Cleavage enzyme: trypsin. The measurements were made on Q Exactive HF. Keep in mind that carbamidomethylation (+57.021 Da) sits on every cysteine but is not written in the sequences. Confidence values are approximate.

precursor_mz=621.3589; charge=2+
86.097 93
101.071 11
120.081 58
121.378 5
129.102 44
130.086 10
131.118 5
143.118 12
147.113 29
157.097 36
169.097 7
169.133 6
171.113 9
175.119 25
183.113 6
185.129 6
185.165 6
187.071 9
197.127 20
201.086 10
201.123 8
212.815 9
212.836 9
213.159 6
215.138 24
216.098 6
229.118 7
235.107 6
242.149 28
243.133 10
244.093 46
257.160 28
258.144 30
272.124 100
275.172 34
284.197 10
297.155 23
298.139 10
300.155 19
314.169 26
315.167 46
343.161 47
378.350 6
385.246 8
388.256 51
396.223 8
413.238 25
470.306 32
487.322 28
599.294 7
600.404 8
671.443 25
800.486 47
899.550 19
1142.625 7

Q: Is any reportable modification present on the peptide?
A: No.

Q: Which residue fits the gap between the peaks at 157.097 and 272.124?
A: Spacing 115.027 -> aspartate (D), residue mass 115.027.

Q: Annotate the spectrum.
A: y1+ (147.11), y2+ (275.17), y3+ (388.26), y4+ (487.32), y5+ (600.40), y6+ (671.44), y7+ (800.49), y8+ (899.55), y11+ (1142.63), b2+ (157.10), b3+ (272.12), b4+ (343.16), y1-NH3+ (130.09), y2-H2O+ (257.16), y2-NH3+ (258.14), a2+ (129.10), a4+ (315.17), internal AV-CO (143.12), internal AV (171.11), internal AL (185.13), internal LV-CO (185.17), internal DA (187.07), internal EA (201.09), internal VE-CO (201.12), internal LV (213.16), internal VE (229.12), internal LQ (242.15), internal GDA (244.09), internal ALV (284.20), internal AVE (300.16), internal EAL (314.17), internal VEAL (413.24), imm L/I (86.10), imm Q (101.07)

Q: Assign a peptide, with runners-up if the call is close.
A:
1. VGDAVEALVLQK, confident

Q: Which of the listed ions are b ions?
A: b2, b3 and b4.